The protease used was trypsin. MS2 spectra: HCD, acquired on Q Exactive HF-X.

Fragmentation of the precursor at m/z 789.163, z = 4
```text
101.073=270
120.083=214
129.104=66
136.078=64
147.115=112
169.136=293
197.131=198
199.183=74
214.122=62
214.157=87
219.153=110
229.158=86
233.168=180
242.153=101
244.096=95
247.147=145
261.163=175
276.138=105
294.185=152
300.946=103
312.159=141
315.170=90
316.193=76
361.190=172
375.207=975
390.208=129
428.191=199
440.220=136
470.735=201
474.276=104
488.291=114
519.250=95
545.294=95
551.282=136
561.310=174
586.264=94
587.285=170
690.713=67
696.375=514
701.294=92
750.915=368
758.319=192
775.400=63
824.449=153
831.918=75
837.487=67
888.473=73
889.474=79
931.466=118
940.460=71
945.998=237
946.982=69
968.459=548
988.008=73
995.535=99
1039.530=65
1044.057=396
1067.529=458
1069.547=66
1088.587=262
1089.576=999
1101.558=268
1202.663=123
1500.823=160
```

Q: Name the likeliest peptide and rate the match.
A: N[Deamidated]GYHIDGPIVPVDQFPQTSHIESITIFK 90%

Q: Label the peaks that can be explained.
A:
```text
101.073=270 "Q immonium"
120.083=214 "F immonium"
129.104=66 "y1-H2O"
136.078=64 "Y immonium"
147.115=112 "y1"
169.136=293 "?"
197.131=198 "?"
199.183=74 "?"
214.122=62 "?"
214.157=87 "?"
219.153=110 "?"
229.158=86 "?"
233.168=180 "?"
242.153=101 "?"
244.096=95 "?"
247.147=145 "?"
261.163=175 "?"
276.138=105 "?"
294.185=152 "y2"
300.946=103 "?"
312.159=141 "internal-PVD"
315.170=90 "?"
316.193=76 "?"
361.190=172 "?"
375.207=975 "?"
390.208=129 "?"
428.191=199 "b8++"
440.220=136 "internal-PVDQ"
470.735=201 "?"
474.276=104 "?"
488.291=114 "?"
519.250=95 "?"
545.294=95 "?"
551.282=136 "?"
561.310=174 "?"
586.264=94 "b5"
587.285=170 "internal-PVDQF"
690.713=67 "?"
696.375=514 "y18+++"
701.294=92 "b6"
750.915=368 "y13++"
758.319=192 "b7"
775.400=63 "?"
824.449=153 "y14++"
831.918=75 "?"
837.487=67 "y7"
888.473=73 "y15++"
889.474=79 "?"
931.466=118 "?"
940.460=71 "a9"
945.998=237 "y16++"
946.982=69 "?"
968.459=548 "b9"
988.008=73 "?"
995.535=99 "y17++"
1039.530=65 "a10"
1044.057=396 "y18++"
1067.529=458 "b10"
1069.547=66 "?"
1088.587=262 "?"
1089.576=999 "?"
1101.558=268 "?"
1202.663=123 "?"
1500.823=160 "y13"
```

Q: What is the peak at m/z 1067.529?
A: m/z 1067.529 is identified as b10, representing the first 10 residues (NGYHIDGPIV), charge 1+.

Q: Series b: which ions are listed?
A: b5, b6, b7, b8, b9 and b10.